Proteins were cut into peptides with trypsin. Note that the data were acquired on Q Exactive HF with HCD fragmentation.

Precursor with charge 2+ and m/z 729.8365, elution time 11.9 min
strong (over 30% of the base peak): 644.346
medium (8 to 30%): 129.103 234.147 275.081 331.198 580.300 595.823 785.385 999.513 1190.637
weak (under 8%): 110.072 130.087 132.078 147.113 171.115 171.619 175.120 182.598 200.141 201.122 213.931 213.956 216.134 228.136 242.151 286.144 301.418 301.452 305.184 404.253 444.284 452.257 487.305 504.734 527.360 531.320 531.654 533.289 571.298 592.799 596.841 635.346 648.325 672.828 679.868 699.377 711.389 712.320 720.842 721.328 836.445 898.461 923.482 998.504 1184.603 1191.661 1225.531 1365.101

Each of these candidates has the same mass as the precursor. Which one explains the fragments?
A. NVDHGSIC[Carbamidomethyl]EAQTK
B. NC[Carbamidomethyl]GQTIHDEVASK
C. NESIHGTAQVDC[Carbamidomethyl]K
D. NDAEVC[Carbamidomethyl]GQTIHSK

B, that is, NC[Carbamidomethyl]GQTIHDEVASK.

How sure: 99%
Assigned peaks: 110.072 (immonium H); 129.103 (y1-18); 130.087 (y1-17); 147.113 (y1); 216.134 (y2-18); 234.147 (y2); 275.081 (b2); 305.184 (y3); 404.253 (y4); 533.289 (y5); 592.799 (y11^2+); 648.325 (y6); 672.828 (y12^2+); 720.842 (prec-18^2+); 721.328 (prec-17^2+); 785.385 (y7); 898.461 (y8); 999.513 (y9); 1184.603 (y11); 1225.531 (b11)